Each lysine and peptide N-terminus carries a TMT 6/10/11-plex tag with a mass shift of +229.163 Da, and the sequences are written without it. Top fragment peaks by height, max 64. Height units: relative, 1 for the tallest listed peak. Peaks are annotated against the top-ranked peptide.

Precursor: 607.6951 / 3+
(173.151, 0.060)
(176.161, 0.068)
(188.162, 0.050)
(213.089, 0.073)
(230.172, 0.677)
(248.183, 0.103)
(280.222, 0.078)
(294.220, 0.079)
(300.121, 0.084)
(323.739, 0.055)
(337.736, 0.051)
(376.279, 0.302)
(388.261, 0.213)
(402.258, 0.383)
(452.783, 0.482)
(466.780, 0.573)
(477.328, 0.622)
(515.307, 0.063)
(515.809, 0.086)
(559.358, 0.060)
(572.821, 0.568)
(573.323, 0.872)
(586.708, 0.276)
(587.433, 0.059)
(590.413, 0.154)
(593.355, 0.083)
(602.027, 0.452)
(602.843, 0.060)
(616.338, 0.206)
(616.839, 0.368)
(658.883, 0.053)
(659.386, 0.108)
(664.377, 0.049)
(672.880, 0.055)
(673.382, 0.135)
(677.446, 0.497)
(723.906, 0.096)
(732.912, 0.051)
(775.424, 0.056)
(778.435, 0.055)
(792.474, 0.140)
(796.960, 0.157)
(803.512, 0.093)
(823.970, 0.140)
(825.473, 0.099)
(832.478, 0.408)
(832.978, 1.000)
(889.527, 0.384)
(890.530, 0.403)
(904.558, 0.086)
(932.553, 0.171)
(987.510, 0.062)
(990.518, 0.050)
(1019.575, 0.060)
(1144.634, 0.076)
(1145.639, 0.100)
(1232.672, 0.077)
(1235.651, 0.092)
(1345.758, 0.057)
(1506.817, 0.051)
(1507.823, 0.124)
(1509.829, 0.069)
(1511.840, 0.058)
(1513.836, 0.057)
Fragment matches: y1 376.279, y2 477.328, y3 590.413, y4 677.446, y5 792.474, y6 889.527, b1 587.433, b1++ 294.220, b2++ 337.736, b3 803.512, b3++ 402.258, b4 932.553, b4++ 466.780, b5++ 515.307, b6 1144.634, b6++ 572.821, b7++ 616.338, b8++ 672.880, a4 904.558, PDS internal 300.121, cleaved tag 230.172, y6 iso1 890.530, b6 iso1 1145.639
Proposed peptides:
- KSEEPDSITK	99%
Molecular formula: C71[13C]12H140N15[15N]3O26
Calculated monoisotopic mass: 1820.0500 Da
Precursor mass error: +7.4 ppm
Matched intensity: 47%
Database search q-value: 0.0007
Organism: Homo sapiens
Cleavage: one end was not made by the enzyme

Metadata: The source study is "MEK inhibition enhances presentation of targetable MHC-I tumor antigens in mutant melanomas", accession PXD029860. The sample was taken from Homo sapiens. Experimental condition: strain: SK-MEL-28; material: melanoma cells. The protein sample was treated with trypsin for digestion. Spectra from Orbitrap Exploris 480, fragmentation method HCD.